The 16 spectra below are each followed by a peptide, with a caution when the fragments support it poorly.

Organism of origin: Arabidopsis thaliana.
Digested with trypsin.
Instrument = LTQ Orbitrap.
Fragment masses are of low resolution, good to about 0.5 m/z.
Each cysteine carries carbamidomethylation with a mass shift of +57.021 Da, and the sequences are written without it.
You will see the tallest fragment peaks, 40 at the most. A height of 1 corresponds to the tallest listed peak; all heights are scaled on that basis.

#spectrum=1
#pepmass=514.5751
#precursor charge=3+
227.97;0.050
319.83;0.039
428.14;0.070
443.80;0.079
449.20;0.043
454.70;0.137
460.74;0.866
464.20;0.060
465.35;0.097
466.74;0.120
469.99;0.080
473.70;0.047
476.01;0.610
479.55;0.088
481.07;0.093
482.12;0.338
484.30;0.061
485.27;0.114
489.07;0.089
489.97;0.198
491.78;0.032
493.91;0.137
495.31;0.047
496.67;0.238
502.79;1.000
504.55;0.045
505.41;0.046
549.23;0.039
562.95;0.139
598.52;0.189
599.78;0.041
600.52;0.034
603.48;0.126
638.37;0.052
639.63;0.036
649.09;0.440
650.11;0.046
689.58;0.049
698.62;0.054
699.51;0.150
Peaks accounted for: y(6)++ at 319.83, y(12)+++ at 466.74, y(8)++ at 481.07, precursor-H3PO4+++ at 482.12, y(10)-H3PO4++ at 549.23, y(9)++ at 562.95, y(10)++ at 598.52, y(11)-H3PO4++ at 599.78, y(6) at 638.37, y(11)++ at 649.09, y(12)++ at 699.51
Peptide: SGTTAYRS[Phospho]PSHGLK (prob. 0.95)

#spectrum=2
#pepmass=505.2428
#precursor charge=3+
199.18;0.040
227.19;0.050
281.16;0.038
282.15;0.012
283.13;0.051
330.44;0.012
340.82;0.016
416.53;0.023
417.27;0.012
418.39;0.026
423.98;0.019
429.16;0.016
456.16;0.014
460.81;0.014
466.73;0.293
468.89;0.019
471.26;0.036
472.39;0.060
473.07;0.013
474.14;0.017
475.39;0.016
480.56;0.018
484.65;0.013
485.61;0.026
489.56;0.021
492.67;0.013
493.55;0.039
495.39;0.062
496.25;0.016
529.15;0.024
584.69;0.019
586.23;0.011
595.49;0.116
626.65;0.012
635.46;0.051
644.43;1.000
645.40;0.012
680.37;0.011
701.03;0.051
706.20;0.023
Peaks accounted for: a(2) at 199.18, b(2) at 227.19, b(10)-H3PO4++ at 471.26, y(10)++ at 529.15, y(12)-H3PO4++ at 595.49, y(12)++ at 644.43, y(13)++ at 701.03
Peptide: LITESSGS[Phospho]PSKAEK (prob. 0.60); alternatively LITESS[Phospho]GSPSKAEK (prob. 0.20); alternatively LITES[Phospho]SGSPSKAEK (prob. 0.05); alternatively LITESSGSPS[Phospho]KAEK (prob. 0.05)
These differ only in where the modification sits.

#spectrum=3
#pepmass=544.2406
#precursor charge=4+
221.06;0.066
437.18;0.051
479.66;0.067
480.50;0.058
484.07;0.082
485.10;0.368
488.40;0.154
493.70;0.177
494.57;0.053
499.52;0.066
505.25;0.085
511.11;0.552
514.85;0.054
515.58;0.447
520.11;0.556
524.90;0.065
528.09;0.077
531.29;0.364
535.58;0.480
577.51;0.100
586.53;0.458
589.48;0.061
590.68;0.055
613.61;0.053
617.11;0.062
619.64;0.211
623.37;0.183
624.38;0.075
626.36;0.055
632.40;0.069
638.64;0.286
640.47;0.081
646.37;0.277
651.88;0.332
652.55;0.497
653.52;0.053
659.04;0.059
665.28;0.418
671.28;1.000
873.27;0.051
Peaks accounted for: b(2) at 221.06, y(14)+++ at 505.25, precursor-H3PO4++++ at 520.11, y(11)-H2O++ at 577.51, y(11)++ at 586.53, y(18)-H3PO4+++ at 619.64, y(17)+++ at 623.37, y(19)-H3PO4+++ at 638.64, y(19)+++ at 671.28, b(8)-NH3 at 873.27
Peptide: YGSTDHDNLSSGKKS[Phospho]PDSAK (prob. 0.60); alternatively YGSTDHDNLSSGKKSPDS[Phospho]AK (prob. 0.15); alternatively YGSTDHDNLSS[Phospho]GKKSPDSAK (prob. 0.10)
These differ only in where the modification sits.

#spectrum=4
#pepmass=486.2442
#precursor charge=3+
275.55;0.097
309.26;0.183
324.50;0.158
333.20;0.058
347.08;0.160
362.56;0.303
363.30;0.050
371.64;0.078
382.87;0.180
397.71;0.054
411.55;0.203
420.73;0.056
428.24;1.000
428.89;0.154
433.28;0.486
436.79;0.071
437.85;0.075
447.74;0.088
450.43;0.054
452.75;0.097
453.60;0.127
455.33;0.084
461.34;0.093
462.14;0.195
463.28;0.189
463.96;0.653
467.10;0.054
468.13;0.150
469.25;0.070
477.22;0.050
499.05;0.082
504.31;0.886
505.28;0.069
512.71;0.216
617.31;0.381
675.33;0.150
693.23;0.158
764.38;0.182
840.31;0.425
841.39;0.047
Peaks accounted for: y(6)++ at 309.26, b(6)++ at 347.08, b(7)-H3PO4++ at 371.64, y(7)++ at 382.87, b(7)++ at 420.73, b(8)-H3PO4++ at 428.24, y(4) at 433.28, precursor-H3PO4+++ at 453.60, b(9)-H3PO4++ at 463.96, b(8)-H2O++ at 468.13, b(8)++ at 477.22, y(5) at 504.31, y(5) 13C at 505.28, b(9)++ at 512.71, y(6) at 617.31, b(6) at 693.23, y(7) at 764.38, b(7) at 840.31, b(7) 13C at 841.39
Peptide: KVS[Phospho]NPSFIAAQSK (prob. 0.98)

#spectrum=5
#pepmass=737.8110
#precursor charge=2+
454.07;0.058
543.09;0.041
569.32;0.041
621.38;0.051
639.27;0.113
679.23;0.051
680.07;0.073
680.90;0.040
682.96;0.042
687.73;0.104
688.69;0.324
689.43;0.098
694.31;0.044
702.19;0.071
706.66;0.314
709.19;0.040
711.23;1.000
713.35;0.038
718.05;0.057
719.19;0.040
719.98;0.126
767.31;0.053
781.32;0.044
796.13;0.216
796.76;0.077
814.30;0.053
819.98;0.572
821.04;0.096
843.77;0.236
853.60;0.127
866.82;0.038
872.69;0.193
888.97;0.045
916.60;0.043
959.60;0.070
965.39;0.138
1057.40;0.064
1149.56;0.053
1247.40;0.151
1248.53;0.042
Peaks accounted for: precursor-H3PO4++ at 688.69, y(9) at 965.39, y(11)-H3PO4 at 1149.56, y(11) at 1247.40, y(11) 13C at 1248.53
Peptide: NIDS[Phospho]PSSSSLEMK (prob. 0.85)

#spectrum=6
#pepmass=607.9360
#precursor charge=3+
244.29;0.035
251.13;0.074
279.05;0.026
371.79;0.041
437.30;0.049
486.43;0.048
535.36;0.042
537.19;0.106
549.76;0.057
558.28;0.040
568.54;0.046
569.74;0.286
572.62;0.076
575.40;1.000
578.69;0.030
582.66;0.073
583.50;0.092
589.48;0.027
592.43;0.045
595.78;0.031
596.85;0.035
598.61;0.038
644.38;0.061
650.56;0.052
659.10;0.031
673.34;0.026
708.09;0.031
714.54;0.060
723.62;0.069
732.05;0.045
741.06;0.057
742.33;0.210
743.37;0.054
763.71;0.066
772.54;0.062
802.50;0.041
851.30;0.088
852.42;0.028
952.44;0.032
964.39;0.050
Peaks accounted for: y(2) at 244.29, a(2) at 251.13, b(2) at 279.05, y(8)-H3PO4++ at 437.30, y(8)++ at 486.43, y(10)-H3PO4++ or y(14)-H3PO4+++ at 537.19, y(4) at 558.28, y(14)+++ at 569.74, precursor-H3PO4+++ at 575.40, b(10)++ at 589.48, y(6)-H3PO4 at 644.38, y(11)++ at 650.56, y(12)++ at 708.09, y(13)-H3PO4++ at 723.62, b(13)-H3PO4++ at 741.06, y(6) at 742.33, y(6) 13C at 743.37, b(7) at 851.30, b(8) at 952.44
Peptide: DYEDKAETKPSFS[Phospho]PK (prob. 0.95); alternatively DYEDKAETKPS[Phospho]FSPK (prob. 0.05)
These differ only in where the modification sits.

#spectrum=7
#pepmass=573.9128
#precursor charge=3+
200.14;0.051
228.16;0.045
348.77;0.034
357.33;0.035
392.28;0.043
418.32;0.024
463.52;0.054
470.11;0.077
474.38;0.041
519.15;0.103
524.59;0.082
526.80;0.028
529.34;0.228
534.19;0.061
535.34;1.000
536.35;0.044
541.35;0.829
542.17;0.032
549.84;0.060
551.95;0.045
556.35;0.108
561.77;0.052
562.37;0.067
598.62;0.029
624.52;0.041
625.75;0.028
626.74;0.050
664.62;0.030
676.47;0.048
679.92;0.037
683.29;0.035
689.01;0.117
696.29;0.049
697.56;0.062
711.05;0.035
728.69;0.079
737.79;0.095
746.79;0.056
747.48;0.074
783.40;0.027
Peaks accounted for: a(2) at 200.14, b(2) at 228.16, b(3) at 357.33, y(7)++ at 392.28, y(9)++ at 519.15, precursor-H3PO4+++ at 541.35, b(6) at 683.29, y(6) at 696.29, y(13)-H2O++ at 737.79, y(13)++ at 746.79, y(7) at 783.40
Peptide: NLEIVNS[Phospho]SSPSS[Phospho]PTK (prob. 0.40); alternatively NLEIVNSS[Phospho]SPSS[Phospho]PTK (prob. 0.25); alternatively NLEIVNSSS[Phospho]PSS[Phospho]PTK (prob. 0.10); alternatively NLEIVNS[Phospho]SSPS[Phospho]SPTK (prob. 0.05)
These differ only in where the modification sits.

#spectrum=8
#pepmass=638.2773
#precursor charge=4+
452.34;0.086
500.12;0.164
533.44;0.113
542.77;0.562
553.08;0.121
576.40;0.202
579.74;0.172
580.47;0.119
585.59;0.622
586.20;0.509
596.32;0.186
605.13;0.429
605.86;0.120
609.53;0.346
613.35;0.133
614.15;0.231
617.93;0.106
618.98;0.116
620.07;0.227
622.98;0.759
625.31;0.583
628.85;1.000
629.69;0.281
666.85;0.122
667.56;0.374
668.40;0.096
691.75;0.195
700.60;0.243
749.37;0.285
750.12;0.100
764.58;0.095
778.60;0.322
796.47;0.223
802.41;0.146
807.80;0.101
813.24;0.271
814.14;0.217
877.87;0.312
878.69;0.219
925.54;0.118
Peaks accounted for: y(4) at 452.34, b(13)+++ at 542.77, precursor-H3PO4++++ at 614.15, b(15)+++ at 628.85, y(6) at 667.56, y(6) 13C at 668.40, b(11)++ at 691.75, b(12)-H3PO4++ or b(17)+++ at 700.60, b(12)++ at 749.37, b(13)-H3PO4++ at 764.58, b(19)+++ at 778.60, y(7) at 796.47, b(7)-H2O or b(20)+++ at 802.41, y(20)+++ or b(13)++ at 813.24, b(14)++ at 877.87, y(8) at 925.54
Peptide: LPTRHSQS[Phospho]HEEDQEENTYAAK (prob. 0.50); alternatively LPTRHS[Phospho]QSHEEDQEENTYAAK (prob. 0.35); alternatively LPT[Phospho]RHSQSHEEDQEENTYAAK (prob. 0.15)
These differ only in where the modification sits.

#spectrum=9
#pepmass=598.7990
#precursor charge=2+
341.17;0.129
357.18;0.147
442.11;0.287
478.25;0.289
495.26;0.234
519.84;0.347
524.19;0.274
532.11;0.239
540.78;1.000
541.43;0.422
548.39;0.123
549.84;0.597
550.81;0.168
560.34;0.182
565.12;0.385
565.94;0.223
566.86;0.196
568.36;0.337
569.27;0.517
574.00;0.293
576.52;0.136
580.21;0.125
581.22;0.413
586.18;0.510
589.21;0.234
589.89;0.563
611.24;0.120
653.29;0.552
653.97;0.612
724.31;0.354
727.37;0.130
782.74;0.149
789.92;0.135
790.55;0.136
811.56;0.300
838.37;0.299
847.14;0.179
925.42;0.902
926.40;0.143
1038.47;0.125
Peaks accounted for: b(4)-H2O at 341.17, y(3) at 357.18, y(9)++ at 519.84, y(4) at 524.19, y(10)++ at 548.39, precursor-H3PO4++ at 549.84, b(6)-NH3 at 569.27, b(6) at 586.18, precursor-H2O++ at 589.89, y(5) at 611.24, y(6) at 724.31, y(7) at 838.37, y(8) at 925.42, y(8) 13C at 926.40, y(9) at 1038.47
Peptide: TGLSNLSS[Phospho]PLK (prob. 0.90); alternatively TGLSNLS[Phospho]SPLK (prob. 0.05)
These differ only in where the modification sits.

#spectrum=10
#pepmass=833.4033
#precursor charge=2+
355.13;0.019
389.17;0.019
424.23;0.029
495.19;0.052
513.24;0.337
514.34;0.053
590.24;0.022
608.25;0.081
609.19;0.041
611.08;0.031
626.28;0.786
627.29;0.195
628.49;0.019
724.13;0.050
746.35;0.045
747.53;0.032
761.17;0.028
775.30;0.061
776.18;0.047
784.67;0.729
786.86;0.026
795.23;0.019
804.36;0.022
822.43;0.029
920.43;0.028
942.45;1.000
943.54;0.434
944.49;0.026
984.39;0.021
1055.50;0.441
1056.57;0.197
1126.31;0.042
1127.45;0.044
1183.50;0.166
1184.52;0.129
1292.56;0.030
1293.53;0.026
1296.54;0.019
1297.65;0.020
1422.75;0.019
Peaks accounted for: y(3) at 389.17, b(6)-H3PO4 at 513.24, b(6)-H3PO4 13C at 514.34, b(6) at 611.08, b(7)-H3PO4 at 626.28, b(7)-H3PO4 13C at 627.29, b(7) at 724.13, y(6) at 746.35, precursor-H3PO4++ at 784.67, b(9)-H3PO4 at 822.43, b(9) at 920.43, y(8) at 942.45, y(8) 13C at 943.54, y(9) at 1055.50, y(9) 13C at 1056.57, y(11) at 1183.50, y(11) 13C at 1184.52, b(13)-H3PO4 at 1292.56, b(13)-H3PO4 13C at 1293.53
Peptide: DSS[Phospho]LGALPVDELIEK (prob. 0.50); alternatively DS[Phospho]SLGALPVDELIEK (prob. 0.45)
These differ only in where the modification sits.

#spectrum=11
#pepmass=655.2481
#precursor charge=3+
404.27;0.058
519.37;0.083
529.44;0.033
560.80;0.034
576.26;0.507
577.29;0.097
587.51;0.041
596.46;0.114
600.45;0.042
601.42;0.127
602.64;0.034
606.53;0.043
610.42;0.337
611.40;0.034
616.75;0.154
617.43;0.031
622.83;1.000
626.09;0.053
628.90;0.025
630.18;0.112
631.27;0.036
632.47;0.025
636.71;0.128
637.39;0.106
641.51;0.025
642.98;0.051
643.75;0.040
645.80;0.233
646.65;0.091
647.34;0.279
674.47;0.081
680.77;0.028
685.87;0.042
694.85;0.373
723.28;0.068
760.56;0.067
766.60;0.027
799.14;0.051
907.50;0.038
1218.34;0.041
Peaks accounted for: y(3) at 404.27, y(4) at 519.37, b(10)-H3PO4++ at 560.80, y(5) at 576.26, y(5) 13C at 577.29, precursor-H3PO4+++ at 622.83, b(12)-H3PO4++ at 645.80, y(6) at 647.34, b(13)-H3PO4++ at 674.47, b(12)-H2O++ at 685.87, b(12)++ at 694.85, b(13)++ at 723.28, b(7) at 907.50, b(10) at 1218.34
Peptide: DREDEDFS[Phospho]SGVAGDNDR (prob. 0.60); alternatively DREDEDFSS[Phospho]GVAGDNDR (prob. 0.35)
These differ only in where the modification sits.

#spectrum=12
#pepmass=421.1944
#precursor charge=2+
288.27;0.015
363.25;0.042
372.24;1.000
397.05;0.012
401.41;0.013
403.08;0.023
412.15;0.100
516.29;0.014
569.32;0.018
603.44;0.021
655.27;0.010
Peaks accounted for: y(2) at 288.27, precursor-H3PO4++ at 372.24, y(3) at 401.41, precursor-H2O++ at 412.15, b(6)-H3PO4 at 569.32, y(5) at 603.44
Peptide: S[Phospho]ASDLLR (prob. 0.95)

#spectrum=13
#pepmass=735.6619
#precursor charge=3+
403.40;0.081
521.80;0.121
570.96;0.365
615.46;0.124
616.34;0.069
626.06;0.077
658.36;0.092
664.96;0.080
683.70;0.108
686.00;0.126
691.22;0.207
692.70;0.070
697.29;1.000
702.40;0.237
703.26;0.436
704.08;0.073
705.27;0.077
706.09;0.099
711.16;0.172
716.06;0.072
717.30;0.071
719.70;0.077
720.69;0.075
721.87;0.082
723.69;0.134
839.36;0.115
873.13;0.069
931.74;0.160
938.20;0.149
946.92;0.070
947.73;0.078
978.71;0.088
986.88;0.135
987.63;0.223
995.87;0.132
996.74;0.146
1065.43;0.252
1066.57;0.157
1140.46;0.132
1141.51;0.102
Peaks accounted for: y(10)-H3PO4++ at 521.80, y(10)++ at 570.96, y(12)++ at 683.70, y(6) at 702.40, precursor-H3PO4+++ at 703.26, b(6) at 711.16, b(7) at 839.36, y(16)++ at 931.74, y(17)-H3PO4++ at 946.92, y(17)-H2O++ at 986.88, y(17)++ at 995.87, b(9) at 1065.43, b(9) 13C at 1066.57, y(10) at 1140.46, y(10) 13C at 1141.51
Peptide: TLETEHQPEPS[Phospho]SSSPDQKK (prob. 0.30); alternatively TLETEHQPEPSSS[Phospho]SPDQKK (prob. 0.25); alternatively TLETEHQPEPSS[Phospho]SSPDQKK (prob. 0.20); alternatively TLETEHQPEPSSSS[Phospho]PDQKK (prob. 0.20)
These differ only in where the modification sits.

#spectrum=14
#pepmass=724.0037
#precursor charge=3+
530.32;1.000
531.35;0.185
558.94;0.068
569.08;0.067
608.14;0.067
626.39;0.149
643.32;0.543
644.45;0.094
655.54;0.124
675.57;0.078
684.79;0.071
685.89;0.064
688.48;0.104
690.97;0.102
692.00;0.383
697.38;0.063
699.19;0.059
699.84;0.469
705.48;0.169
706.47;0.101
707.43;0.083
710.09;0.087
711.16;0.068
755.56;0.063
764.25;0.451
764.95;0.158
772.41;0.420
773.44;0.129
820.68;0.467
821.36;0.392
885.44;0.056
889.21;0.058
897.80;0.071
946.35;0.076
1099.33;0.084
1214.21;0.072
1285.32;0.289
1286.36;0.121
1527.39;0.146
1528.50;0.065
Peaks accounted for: y(5) at 530.32, y(5) 13C at 531.35, b(11)-H3PO4++ at 558.94, b(11)++ at 608.14, y(6)-NH3 at 626.39, b(13)-H2O++ at 690.97, b(13)++ at 699.84, a(7) at 710.09, b(14)++ at 764.25, y(7) at 772.41, y(7) 13C at 773.44, b(15)++ at 820.68, b(17)++ at 897.80, b(10) at 1099.33, b(11) at 1214.21, b(12) at 1285.32, b(12) 13C at 1286.36, b(14) at 1527.39, b(14) 13C at 1528.50
Peptide: TS[Phospho]PAVDSFDVDALEIPGTQK (prob. 0.70); alternatively TSPAVDS[Phospho]FDVDALEIPGTQK (prob. 0.10); alternatively T[Phospho]SPAVDSFDVDALEIPGTQK (prob. 0.10)
These differ only in where the modification sits.

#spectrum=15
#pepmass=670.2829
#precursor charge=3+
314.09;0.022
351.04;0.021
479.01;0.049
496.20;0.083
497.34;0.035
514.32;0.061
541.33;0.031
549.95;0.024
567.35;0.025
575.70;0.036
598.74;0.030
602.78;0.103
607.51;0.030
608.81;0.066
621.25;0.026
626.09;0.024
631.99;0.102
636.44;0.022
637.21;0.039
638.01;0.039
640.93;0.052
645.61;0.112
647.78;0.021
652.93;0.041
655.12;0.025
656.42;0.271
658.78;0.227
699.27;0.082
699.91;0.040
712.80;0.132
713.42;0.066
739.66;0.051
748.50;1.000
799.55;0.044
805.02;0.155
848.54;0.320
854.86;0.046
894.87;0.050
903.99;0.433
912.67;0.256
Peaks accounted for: b(3) at 314.09, b(5)-H2O at 496.20, b(5)-H2O 13C at 497.34, b(5) at 514.32, y(9)++ at 541.33, y(10)-H3PO4++ at 549.95, b(6)-H2O at 567.35, y(10)++ at 598.74, y(16)-H2O+++ at 602.78, y(17)-H2O+++ or y(17)-NH3+++ at 645.61, y(11)++ at 656.42, y(6) or b(13)++ at 699.27, y(12)++ at 712.80, y(13)++ at 748.50, y(15)-H3PO4++ at 799.55, y(14)++ at 805.02, y(15)++ at 848.54, y(16)++ at 912.67
Peptide: GQQSIAIDDS[Phospho]NTSGHENR (prob. 0.60); alternatively GQQSIAIDDSNT[Phospho]SGHENR (prob. 0.20); alternatively GQQSIAIDDSNTS[Phospho]GHENR (prob. 0.20)
These differ only in where the modification sits.

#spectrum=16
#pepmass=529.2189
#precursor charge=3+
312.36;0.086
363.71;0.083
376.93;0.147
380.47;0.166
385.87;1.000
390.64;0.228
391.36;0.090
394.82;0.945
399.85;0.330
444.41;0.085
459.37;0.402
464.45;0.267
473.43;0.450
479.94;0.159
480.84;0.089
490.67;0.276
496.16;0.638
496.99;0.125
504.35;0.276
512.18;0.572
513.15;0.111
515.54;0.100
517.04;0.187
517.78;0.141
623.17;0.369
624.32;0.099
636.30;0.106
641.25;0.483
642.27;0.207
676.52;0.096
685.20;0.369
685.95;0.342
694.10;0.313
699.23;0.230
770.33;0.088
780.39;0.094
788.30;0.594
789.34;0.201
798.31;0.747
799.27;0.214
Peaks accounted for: b(7)-H2O++ at 390.64, y(6)++ at 394.82, b(7)++ at 399.85, y(7)++ at 444.41, b(8)++ at 473.43, precursor-H3PO4+++ at 496.16, y(4) at 512.18, y(4) 13C at 513.15, y(11)-H3PO4++ at 636.30, y(5) at 641.25, y(5) 13C at 642.27, y(11)++ at 685.20, b(6) at 699.23, y(6)-H2O or a(7) at 770.33, y(6) at 788.30, y(6) 13C at 789.34, b(7) at 798.31, b(7) 13C at 799.27
Peptide: SETHDEVFETS[Phospho]PK (prob. 0.90); alternatively SETHDEVFET[Phospho]SPK (prob. 0.05)
These differ only in where the modification sits.